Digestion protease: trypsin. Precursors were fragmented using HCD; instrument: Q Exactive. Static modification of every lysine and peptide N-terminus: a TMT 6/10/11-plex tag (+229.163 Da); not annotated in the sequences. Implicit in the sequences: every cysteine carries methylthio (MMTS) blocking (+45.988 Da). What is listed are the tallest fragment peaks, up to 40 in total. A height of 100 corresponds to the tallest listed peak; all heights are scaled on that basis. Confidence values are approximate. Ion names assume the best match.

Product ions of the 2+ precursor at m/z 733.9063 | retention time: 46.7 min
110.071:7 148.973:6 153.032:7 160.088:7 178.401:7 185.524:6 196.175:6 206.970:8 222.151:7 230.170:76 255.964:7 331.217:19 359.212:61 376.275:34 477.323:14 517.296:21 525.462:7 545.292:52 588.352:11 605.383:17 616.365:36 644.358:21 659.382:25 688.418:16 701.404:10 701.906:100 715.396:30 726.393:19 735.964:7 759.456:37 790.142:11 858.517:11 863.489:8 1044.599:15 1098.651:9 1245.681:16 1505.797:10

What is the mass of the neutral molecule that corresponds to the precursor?
It comes to 1465.798 Da, via (m/z − 1.00728) × 2.

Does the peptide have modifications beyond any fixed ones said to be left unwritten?
Yes. Modification list: oxidation on M5.

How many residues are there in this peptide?
Its length is 8 residues.

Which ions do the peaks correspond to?
| m/z | ion |
|---|---|
| 376.275 | y1 +K |
| 477.323 | y2 +T |
| 605.383 | y3 +Q |
| 359.212 | b1 +E |
| 545.292 | b2 +W |
| 644.358 | b3 +V |
| 715.396 | b4 +A |
| 588.352 | y3-NH3 |
| 688.418 | y4-CH4SO |
| 759.456 | y5-CH4SO |
| 1044.599 | y7-CH4SO |
| 331.217 | a1 |
| 517.296 | a2 |
| 616.365 | a3 |
| 701.906 | precursor-CH4SO++ |
| 230.170 | cleaved tag |

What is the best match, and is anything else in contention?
{"EWVAM[Oxidation]QTK": "99%"}

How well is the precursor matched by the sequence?
We calculate m/z 733.9075, so the error is -1.7 ppm.